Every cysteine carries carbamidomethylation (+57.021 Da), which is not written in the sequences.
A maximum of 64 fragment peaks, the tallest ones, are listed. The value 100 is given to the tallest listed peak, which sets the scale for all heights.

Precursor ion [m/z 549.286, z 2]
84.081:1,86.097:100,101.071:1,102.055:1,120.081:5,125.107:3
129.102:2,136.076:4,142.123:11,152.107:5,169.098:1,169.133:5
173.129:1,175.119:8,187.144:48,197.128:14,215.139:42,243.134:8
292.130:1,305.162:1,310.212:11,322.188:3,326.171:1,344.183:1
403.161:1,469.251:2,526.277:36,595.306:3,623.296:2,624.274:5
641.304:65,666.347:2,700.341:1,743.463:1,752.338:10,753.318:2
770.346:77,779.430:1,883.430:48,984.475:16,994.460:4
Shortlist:
- LTIEN[Deamidated]GFFR (confidence 0.99)
Modifications: deamidation on N5
Calculated mass: 1096.5553 Da
Explained intensity: 90%
Bond coverage: 8 of 8
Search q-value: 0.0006
Order taken from the database: none
Annotation:
86.097: imm L/I
102.055: imm E
120.081: imm F
175.119: y1
187.144: a2
197.128: b2-H2O
215.139: b2
243.134: internal IE
305.162: y2-NH3
310.212: b3-H2O
322.188: y2
326.171: internal TIE-H2O
344.183: internal TIE
469.251: y3
526.277: y4
624.274: y5-NH3
641.304: y5
752.338: y6-H2O
753.318: y6-NH3
770.346: y6
883.430: y7
984.475: y8

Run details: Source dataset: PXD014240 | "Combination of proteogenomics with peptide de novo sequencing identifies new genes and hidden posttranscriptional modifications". The sample comes from Sordaria macrospora. Experimental condition: strain: R19027 (wild type); genotype: wild type; genome: PRJNA391581; material: mycelium; time: 7 days; medium: BMM liquid medium; method: trypsin digestion, pH 8. The digesting enzyme was trypsin.